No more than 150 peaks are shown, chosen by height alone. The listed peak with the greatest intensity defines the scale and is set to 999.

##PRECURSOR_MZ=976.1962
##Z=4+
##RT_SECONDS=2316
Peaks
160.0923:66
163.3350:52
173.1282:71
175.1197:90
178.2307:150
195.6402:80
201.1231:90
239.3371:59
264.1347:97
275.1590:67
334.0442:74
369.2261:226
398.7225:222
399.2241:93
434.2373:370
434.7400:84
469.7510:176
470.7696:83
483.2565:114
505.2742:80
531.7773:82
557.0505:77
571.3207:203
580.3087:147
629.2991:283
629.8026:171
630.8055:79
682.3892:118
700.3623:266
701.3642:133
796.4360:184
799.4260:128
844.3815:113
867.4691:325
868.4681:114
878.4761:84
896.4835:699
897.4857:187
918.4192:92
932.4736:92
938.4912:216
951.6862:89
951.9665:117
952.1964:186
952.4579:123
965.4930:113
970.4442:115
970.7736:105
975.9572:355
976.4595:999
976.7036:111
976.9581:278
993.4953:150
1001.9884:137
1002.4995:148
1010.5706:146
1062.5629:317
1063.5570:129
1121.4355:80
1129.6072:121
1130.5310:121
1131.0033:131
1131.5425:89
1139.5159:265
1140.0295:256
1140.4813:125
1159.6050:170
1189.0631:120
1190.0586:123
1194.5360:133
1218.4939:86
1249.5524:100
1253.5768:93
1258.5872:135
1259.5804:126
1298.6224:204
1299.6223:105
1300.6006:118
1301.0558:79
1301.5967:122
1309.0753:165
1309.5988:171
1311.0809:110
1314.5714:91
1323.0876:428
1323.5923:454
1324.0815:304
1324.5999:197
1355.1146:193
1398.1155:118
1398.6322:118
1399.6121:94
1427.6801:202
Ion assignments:
896.4835: y8
1323.5923: b24^2 13C
1323.0876: b24^2
434.2373: b8^2
867.4691: b8
1062.5629: y10-98
629.2991: y11^2
700.3623: y6
1139.5159: y20-98^2
369.2261: y3
398.7225: b7^2
938.4912: b9
1298.6224: b13
571.3207: y5
1427.6801: b14
897.4857: y8 13C
796.4360: b7
469.7510: b9^2
629.8026: y11^2 13C
1159.6050: y11-98
580.3087: y11-98^2
1001.9884: y18-98^2
1258.5872: b23^2
701.3642: y6 13C
1063.5570: y10-98 13C
799.4260: y7
1189.0631: y21-98^2
682.3892: b6
1398.1155: y25-98^2
868.4681: b8 13C
483.2565: y9-98^2
965.4930: y9-98
1311.0809: y23-98^2
1299.6223: b13 13C
1249.5524: b23-18^2
1253.5768: y22-98^2
399.2241: b7^2 13C
1314.5714: b24-17^2
201.1231: b2
175.1197: y1
951.6862: precursor-98^4
434.7400: b8^2 13C
878.4761: y8-18
531.7773: y10-98^2
505.2742: b10^2
173.1282: a2
Interpretation: TVRPEVNAAASSDEVC[+57.0215]DGDREKEEPPS[+79.9663]PVETTPPR (0.99)
Chemical formula: C157H254N47O65PS; Mass error: +2.1 ppm; Explained intensity: 54%; Cleavages seen: 16 of 34; Observed mass: 3900.756 Da

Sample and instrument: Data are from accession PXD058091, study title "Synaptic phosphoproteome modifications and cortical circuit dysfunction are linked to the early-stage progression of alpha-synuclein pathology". Origin (species): Mus musculus. Enzymatic digestion was performed using trypsin. Spectra from Orbitrap Fusion Lumos, fragmentation method HCD.